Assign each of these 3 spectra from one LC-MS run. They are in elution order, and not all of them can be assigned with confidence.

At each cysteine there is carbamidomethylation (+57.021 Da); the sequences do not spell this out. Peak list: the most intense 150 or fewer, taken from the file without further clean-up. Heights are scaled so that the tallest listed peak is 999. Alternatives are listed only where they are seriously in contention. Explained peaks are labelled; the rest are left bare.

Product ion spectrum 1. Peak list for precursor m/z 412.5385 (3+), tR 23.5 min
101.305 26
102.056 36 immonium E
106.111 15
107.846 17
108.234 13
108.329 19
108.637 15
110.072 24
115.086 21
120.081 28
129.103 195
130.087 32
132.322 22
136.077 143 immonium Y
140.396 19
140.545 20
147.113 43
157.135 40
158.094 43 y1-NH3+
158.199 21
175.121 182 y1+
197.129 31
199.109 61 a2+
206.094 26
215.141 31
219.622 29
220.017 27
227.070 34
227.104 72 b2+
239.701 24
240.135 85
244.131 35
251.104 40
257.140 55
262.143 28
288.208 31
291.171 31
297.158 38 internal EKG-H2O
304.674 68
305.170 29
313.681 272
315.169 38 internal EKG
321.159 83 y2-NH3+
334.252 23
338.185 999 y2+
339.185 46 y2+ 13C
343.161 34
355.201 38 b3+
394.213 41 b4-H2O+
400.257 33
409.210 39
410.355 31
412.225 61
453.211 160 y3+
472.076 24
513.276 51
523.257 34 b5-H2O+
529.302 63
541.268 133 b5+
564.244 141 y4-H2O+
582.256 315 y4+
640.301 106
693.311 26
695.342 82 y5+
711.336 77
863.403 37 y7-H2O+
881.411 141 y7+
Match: PEKGEIEDYR
Certainty: firm, 99%
Other contenders: none close

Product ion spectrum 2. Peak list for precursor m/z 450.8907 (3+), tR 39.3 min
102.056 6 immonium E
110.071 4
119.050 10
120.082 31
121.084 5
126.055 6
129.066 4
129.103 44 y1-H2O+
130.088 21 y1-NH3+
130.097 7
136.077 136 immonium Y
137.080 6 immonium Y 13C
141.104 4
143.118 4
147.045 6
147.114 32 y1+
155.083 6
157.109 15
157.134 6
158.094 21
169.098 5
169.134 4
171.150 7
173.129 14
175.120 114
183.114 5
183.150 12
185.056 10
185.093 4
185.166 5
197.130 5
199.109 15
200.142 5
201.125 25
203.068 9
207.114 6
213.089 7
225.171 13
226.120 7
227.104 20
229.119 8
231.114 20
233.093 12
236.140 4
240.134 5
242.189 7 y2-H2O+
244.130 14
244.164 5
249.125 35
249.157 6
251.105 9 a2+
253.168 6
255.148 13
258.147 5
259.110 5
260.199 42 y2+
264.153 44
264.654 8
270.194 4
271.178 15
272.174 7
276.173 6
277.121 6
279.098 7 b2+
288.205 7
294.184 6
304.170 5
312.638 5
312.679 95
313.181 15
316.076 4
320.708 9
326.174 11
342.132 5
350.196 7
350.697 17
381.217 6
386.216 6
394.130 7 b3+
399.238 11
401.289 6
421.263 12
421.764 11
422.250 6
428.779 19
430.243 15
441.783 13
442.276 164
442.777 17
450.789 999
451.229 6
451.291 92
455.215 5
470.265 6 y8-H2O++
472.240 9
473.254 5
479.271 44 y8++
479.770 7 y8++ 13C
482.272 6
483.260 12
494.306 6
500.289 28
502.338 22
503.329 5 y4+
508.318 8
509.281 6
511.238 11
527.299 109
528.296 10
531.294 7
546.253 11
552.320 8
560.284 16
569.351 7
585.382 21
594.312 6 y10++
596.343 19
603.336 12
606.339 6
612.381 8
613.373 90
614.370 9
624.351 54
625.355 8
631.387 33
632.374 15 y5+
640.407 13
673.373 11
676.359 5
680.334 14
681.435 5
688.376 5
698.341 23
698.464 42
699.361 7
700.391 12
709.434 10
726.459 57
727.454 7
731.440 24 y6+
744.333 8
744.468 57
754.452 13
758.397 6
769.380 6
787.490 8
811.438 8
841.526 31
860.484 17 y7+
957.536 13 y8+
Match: YDDPEVQ[Deamidated]KDIK
Certainty: fair, 70%
Other contenders: none of these [speculative, 30%]

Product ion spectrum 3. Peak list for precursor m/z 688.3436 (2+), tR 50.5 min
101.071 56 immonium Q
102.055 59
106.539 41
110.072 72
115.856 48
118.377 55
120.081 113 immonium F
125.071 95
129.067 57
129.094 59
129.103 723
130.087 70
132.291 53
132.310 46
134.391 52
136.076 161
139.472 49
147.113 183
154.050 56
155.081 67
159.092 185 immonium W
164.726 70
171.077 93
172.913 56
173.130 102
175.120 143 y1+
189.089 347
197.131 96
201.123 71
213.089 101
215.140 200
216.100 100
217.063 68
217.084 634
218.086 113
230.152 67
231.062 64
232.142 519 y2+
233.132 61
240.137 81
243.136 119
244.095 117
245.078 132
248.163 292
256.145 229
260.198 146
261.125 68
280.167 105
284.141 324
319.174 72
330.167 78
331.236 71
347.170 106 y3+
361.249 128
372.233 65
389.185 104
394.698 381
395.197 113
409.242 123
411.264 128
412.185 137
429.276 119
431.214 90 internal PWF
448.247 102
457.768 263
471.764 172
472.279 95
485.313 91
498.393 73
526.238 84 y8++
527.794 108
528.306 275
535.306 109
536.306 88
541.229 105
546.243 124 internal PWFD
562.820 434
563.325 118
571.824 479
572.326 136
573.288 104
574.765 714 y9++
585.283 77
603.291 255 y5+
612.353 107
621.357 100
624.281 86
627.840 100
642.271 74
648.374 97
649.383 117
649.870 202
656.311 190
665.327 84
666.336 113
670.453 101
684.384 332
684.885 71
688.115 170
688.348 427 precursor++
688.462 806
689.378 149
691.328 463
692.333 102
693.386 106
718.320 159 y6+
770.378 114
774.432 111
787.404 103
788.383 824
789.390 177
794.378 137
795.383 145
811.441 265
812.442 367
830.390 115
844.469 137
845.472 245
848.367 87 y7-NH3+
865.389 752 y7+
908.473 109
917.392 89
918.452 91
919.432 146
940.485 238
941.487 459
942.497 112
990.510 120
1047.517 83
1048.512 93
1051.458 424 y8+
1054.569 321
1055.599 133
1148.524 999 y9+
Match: KVPWFDQQN[Deamidated]GR
Certainty: good, 95%
Other contenders: none close

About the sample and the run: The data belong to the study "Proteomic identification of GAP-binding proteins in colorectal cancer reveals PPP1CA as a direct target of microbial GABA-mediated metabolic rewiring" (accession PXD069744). This one is from Homo sapiens. Experimental condition: strain: RKO; material: cell lysate; health: colorectal cancer; treatment: glyceraldehyde 3-phosphate. Peptides were generated by digestion with trypsin. Instrument: Orbitrap Fusion Lumos (fragmentation by HCD).